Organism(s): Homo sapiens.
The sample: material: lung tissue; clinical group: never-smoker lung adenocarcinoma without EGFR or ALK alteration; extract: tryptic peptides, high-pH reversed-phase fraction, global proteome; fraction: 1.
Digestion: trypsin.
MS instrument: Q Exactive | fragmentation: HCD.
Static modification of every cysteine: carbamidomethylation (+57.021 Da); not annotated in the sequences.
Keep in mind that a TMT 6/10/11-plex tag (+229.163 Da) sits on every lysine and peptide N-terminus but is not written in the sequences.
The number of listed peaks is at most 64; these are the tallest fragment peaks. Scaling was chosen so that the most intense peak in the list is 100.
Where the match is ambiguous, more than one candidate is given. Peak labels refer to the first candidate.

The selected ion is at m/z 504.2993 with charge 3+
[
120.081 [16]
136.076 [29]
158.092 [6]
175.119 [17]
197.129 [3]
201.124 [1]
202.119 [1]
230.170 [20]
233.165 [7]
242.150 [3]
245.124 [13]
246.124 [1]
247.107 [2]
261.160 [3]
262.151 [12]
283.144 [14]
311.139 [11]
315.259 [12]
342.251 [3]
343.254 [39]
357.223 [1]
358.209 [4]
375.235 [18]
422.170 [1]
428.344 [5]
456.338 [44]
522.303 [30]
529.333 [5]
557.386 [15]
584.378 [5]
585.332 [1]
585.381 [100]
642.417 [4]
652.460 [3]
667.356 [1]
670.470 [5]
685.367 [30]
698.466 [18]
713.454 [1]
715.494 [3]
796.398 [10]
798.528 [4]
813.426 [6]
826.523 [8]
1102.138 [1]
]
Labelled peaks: 175.119 = y1 +R; 262.151 = y2 +S; 375.235 = y3 +I; 522.303 = y4 +F; 685.367 = y5 +Y; 813.426 = y6 +Q; 343.254 = b1 +L; 456.338 = b2 +L; 585.381 = b3 +E; 698.466 = b4 +L; 826.523 = b5 +Q; 158.092 = y1-NH3; 245.124 = y2-NH3; 357.223 = y3-H2O; 358.209 = y3-NH3; 667.356 = y5-H2O; 796.398 = y6-NH3; 315.259 = a1; 428.344 = a2; 557.386 = a3; 670.470 = a4; 798.528 = a5; 201.124 = int. IS; 233.165 = int. FI-CO; 242.150 = int. LQ; 261.160 = int. FI; 283.144 = int. YF-CO; 311.139 = int. YF; 120.081 = imm. F; 136.076 = imm. Y; 230.170 = cleaved tag
ID: LLELQYFISR (confidence 99%)
PTMs: only the fixed ones
Theoretical neutral mass: 1509.8758 Da
Precursor mass error: +0.2 ppm
Bond coverage: 9 of 9
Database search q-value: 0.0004
Organism: Homo sapiens
Neutral mass: 1509.876 Da
Order taken from the database: none